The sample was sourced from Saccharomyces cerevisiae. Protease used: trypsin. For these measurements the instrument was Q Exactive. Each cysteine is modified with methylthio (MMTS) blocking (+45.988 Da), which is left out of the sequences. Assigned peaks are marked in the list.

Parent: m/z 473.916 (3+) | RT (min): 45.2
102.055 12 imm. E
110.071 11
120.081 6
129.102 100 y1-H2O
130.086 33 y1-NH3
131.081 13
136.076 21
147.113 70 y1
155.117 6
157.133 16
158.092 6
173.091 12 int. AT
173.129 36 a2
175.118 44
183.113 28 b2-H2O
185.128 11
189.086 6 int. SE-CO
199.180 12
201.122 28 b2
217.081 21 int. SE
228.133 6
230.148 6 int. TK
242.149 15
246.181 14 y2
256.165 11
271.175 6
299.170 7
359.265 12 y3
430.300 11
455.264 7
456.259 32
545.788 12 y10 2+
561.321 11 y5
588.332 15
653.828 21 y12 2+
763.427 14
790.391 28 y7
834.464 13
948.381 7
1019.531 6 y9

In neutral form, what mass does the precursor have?
Taking the proton mass 1.00728 off the m/z and then multiplying by 3 gives 1418.726 Da.

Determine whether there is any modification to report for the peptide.
No, none.

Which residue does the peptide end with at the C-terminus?
K, lysine.

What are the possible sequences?
LSEATKNDSDLVK (99%)